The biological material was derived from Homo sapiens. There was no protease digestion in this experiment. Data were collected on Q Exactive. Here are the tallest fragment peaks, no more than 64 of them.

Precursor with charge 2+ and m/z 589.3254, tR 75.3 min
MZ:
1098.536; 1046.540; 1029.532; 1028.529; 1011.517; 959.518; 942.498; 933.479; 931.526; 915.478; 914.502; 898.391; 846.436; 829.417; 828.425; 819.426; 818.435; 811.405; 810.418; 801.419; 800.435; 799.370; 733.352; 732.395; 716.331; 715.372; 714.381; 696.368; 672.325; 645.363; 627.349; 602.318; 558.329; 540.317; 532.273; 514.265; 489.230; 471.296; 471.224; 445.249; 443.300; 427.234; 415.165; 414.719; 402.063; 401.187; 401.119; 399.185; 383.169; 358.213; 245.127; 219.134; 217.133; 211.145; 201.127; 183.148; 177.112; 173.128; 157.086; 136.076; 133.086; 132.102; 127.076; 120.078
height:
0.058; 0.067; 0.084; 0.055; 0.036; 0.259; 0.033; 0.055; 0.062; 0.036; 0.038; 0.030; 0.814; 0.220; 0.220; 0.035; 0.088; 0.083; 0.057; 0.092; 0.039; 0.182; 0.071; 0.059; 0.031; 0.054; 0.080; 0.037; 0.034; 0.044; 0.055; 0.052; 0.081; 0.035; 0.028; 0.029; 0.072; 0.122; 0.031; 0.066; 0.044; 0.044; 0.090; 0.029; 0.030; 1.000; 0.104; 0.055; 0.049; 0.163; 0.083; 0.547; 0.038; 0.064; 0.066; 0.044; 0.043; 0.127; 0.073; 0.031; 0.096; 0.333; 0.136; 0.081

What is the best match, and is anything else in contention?
LPFLSSSNLSL, probability 95%

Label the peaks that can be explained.
m/z 132.102: y1 +L
m/z 219.134: y2 +S
m/z 211.145: b2 +LP
m/z 358.213: b3 +F
m/z 471.296: b4 +L
m/z 558.329: b5 +S
m/z 645.363: b6 +S
m/z 732.395: b7 +S
m/z 846.436: b8 +N
m/z 959.518: b9 +L
m/z 1046.540: b10 +S
m/z 201.127: y2-H2O
m/z 602.318: y6-H2O
m/z 540.317: b5-H2O
m/z 627.349: b6-H2O
m/z 714.381: b7-H2O
m/z 828.425: b8-H2O
m/z 829.417: b8-NH3
m/z 942.498: b9-NH3
m/z 1028.529: b10-H2O
m/z 1029.532: b10-NH3
m/z 183.148: a2
m/z 443.300: a4
m/z 818.435: a8
m/z 931.526: a9
m/z 217.133: int PF-CO
m/z 245.127: int PF
m/z 532.273: int PFLSS
m/z 120.078: imm F

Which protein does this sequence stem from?
Proteasome maturation protein (POMP, Q9Y244), residues 92 to 102.

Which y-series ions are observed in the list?
y1 and y2.